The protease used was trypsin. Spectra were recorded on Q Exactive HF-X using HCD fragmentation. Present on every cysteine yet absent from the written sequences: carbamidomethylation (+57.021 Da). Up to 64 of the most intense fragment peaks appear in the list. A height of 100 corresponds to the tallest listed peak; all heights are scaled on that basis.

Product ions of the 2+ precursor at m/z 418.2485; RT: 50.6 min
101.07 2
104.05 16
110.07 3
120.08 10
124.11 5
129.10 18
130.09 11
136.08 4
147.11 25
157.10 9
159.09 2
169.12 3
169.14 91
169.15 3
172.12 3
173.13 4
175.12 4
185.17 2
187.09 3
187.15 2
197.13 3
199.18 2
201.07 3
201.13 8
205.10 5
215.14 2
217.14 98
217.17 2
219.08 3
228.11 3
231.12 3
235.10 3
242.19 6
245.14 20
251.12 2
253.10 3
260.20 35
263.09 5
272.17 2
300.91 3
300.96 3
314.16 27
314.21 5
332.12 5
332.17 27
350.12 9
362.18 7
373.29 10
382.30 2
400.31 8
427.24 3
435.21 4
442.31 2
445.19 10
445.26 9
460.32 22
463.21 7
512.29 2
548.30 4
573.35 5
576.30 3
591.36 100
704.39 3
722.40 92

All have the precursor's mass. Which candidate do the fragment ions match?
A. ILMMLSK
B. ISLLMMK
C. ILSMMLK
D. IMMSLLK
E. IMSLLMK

D fits best. Matched b and y ions: 2 for A, 4 for B, 5 for C, 9 for D and 5 for E.

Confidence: 99%
Ion assignments:
m/z 104.05: imm M
m/z 129.10: y1-H2O
m/z 130.09: y1-NH3
m/z 147.11: y1
m/z 173.13: internal SL-CO
m/z 201.07: internal MS-H2O
m/z 201.13: internal SL
m/z 217.14: a2
m/z 219.08: internal MS
m/z 235.10: internal MM-CO
m/z 242.19: y2-H2O
m/z 245.14: b2
m/z 260.20: y2
m/z 263.09: internal MM
m/z 314.16: internal MSL-H2O
m/z 314.21: internal SLL
m/z 332.12: internal MMS-H2O
m/z 332.17: internal MSL
m/z 350.12: internal MMS
m/z 373.29: y3
m/z 435.21: a4
m/z 460.32: y4
m/z 463.21: b4
m/z 548.30: a5
m/z 573.35: y5-H2O
m/z 576.30: b5
m/z 591.36: y5
m/z 704.39: y6-H2O
m/z 722.40: y6